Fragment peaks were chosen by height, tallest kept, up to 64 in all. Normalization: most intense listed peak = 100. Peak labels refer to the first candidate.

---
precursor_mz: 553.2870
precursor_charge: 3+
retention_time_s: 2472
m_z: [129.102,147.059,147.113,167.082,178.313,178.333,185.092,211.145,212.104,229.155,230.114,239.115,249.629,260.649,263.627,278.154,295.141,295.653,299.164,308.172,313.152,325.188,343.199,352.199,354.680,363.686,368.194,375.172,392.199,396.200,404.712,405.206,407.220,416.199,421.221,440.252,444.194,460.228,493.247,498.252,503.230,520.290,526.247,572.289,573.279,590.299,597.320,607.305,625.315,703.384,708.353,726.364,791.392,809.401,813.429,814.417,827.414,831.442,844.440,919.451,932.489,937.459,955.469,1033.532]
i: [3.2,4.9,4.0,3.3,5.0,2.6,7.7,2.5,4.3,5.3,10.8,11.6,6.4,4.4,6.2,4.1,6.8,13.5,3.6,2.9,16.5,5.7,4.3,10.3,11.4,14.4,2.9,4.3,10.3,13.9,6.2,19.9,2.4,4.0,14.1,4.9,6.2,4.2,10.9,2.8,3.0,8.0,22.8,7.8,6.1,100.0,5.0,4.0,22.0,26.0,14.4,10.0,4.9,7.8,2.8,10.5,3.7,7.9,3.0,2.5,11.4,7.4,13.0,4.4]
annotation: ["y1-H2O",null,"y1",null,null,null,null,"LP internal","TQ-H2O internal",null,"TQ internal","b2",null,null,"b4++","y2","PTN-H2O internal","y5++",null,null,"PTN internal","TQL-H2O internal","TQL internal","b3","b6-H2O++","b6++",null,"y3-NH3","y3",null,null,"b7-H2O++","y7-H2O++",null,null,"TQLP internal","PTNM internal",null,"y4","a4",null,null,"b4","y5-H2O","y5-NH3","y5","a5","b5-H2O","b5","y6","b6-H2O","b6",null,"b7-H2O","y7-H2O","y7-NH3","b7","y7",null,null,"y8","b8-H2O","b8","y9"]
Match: HTLC(pam)VTTQLPTNMK
Probability: 0.99
Modifications: propionamide on C4
Chemical formula: C70H120N20O22S2
Calculated mass: 1656.8327 Da
Cleavages seen: 12 of 13
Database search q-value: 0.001
Observed mass: 1656.839 Da
Order not shown by the fragments: H1-T2

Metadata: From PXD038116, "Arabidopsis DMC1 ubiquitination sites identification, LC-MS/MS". Sample conditions: organism: Arabidopsis thaliana; material: recombinant DMC1 protein purified from Escherichia coli; treatment: in vitro ubiquitination assay. The peptides come from proteins digested with trypsin. Spectrometer: Orbitrap Fusion Lumos.